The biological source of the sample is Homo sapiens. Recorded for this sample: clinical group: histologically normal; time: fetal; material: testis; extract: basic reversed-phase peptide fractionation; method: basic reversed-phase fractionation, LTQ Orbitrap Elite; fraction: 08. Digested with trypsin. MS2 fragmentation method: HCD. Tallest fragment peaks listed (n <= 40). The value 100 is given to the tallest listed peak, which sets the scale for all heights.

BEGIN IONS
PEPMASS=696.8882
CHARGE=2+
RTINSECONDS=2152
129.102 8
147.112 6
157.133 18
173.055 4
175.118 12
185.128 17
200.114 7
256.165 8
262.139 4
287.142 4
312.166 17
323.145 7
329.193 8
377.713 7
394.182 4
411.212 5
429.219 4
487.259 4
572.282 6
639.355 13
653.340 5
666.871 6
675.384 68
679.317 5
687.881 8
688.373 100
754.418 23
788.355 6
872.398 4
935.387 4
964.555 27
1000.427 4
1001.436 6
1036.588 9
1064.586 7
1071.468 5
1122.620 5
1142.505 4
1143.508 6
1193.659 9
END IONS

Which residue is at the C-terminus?
R (arginine).

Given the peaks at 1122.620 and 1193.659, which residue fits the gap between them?
Measured gap 71.039 versus residue mass 71.037: a match to alanine (A).

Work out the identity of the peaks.
ion	m/z
y1 +R	175.118
y3 +PG	329.193
y5 +SA	487.259
y8 +PGL	754.418
y8(2+)	377.713
y10 +PL	964.555
y12 +SA	1122.620
y13 +A	1193.659
b1 +(+43.01)-R	200.114
b4 +ASA	429.219
b6 +PL	639.355
b11	1064.586
y3-NH3	312.166
b4-H2O	411.212
a11	1036.588
p-H2O(2+)	687.881
p-NH3(2+)	688.373

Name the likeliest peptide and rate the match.
(+43.01)-RASAPLPGLSAPGR (high, 99%)

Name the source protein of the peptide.
Heat shock protein beta-6 (HSPB6, O14558), residues 14 to 27.